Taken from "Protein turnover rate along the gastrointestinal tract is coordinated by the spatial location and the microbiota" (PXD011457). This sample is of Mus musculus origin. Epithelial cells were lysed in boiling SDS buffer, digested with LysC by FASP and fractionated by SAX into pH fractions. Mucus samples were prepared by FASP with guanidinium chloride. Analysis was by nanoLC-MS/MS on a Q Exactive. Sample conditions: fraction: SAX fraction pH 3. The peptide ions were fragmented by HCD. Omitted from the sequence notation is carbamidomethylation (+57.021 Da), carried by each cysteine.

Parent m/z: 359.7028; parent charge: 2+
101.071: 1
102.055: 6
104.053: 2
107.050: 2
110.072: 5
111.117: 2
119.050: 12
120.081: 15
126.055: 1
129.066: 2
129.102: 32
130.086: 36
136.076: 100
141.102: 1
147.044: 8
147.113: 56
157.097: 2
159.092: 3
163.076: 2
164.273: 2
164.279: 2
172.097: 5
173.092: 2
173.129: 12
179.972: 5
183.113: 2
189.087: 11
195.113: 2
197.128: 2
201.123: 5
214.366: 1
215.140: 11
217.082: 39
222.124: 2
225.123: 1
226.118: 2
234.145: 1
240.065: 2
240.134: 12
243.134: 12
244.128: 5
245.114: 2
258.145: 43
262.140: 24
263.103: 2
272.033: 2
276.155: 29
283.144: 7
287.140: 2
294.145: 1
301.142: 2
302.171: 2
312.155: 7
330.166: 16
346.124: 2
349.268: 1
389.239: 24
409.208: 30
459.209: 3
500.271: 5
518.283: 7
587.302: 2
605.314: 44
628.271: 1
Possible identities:
  LSELGLS (55%)
  LSLEGLS (10%)
  LSIEGIS (10%)
Peaks accounted for (top candidate): {"102.055": "imm E", "173.129": "a2", "183.113": "b2-H2O", "201.123": "b2", "258.145": "y3-H2O", "276.155": "y3", "302.171": "a3", "312.155": "b3-H2O", "330.166": "b3", "389.239": "y4", "500.271": "b5", "518.283": "y5", "587.302": "y6-H2O", "605.314": "y6"}